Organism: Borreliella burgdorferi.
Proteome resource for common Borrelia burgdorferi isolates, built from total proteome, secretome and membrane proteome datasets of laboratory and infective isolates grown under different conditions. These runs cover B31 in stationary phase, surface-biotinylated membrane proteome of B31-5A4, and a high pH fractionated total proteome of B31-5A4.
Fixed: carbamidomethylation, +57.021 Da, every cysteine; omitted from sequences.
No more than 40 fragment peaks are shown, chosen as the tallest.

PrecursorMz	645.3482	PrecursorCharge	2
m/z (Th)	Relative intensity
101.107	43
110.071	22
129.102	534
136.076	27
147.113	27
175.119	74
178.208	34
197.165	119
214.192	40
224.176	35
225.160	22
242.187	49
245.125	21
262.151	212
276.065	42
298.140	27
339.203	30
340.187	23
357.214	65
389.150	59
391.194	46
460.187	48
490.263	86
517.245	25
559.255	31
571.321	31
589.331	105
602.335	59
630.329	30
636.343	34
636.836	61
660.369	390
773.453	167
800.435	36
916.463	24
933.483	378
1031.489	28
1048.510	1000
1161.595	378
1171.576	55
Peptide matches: {"KIDCIAVVESR": 0.99}
Elemental formula: C54H96N16O18S
Monoisotopic mass: 1288.6809 Da
Precursor error: +0.7 ppm
Matched intensity: 81%
Neutral mass: 1288.682 Da
Residues whose order the peaks leave open: none
Fragment matches: y9 at 1048.510, y6 at 660.369, y8 at 933.483, y10 at 1161.595, y2 at 262.151, y7 at 773.453, y5 at 589.331, y4 at 490.263, y1 at 175.119, b3 at 357.214, p-NH3^2 at 636.836, internal IDC at 389.150, a5 at 602.335, b2 at 242.187, internal DCIA at 460.187, y3 at 391.194, a1 at 101.107, internal DC at 276.065, a2 at 214.192, b7 at 800.435, b2-H2O at 224.176, p-H2O^2 at 636.343, y5-H2O at 571.321, b5 at 630.329, b3-H2O at 339.203, y9-NH3 at 1031.489, b4 at 517.245, y8-NH3 at 916.463, b3-NH3 at 340.187, b2-NH3 at 225.160, y2-NH3 at 245.125